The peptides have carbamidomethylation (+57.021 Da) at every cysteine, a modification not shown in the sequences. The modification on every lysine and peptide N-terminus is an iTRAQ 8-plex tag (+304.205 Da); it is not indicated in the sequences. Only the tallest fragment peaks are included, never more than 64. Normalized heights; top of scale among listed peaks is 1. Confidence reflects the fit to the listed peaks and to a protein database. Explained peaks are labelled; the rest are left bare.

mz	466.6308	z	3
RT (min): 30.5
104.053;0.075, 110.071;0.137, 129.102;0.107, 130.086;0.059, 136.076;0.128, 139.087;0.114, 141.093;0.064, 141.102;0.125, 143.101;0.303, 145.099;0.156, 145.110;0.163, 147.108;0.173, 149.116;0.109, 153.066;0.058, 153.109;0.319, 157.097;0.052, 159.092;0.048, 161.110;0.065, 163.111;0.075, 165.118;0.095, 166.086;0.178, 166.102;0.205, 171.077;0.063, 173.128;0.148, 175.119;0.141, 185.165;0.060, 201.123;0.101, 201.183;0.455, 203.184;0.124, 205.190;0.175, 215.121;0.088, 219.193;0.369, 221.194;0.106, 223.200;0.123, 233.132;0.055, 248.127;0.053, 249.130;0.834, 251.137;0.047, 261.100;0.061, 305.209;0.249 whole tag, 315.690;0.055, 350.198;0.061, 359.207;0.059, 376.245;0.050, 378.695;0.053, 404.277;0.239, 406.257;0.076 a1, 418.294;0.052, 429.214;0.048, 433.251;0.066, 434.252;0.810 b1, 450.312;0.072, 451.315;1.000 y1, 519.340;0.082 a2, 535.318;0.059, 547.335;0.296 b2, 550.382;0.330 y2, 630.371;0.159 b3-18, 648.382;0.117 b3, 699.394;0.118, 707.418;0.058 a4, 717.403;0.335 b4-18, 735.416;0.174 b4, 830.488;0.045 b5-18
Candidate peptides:
- ELTSLVK	0.99
Elemental formula: C49[13C]14H112N14[15N]2O18 | Monoisotopic mass: 1396.8751 Da | Precursor mass error: -3.2 ppm | Intensity explained: 36% | Bonds covered: 6 of 6 | Measured neutral mass: 1396.871 Da

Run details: Proteolytic enzyme: trypsin. Data acquired on Q Exactive.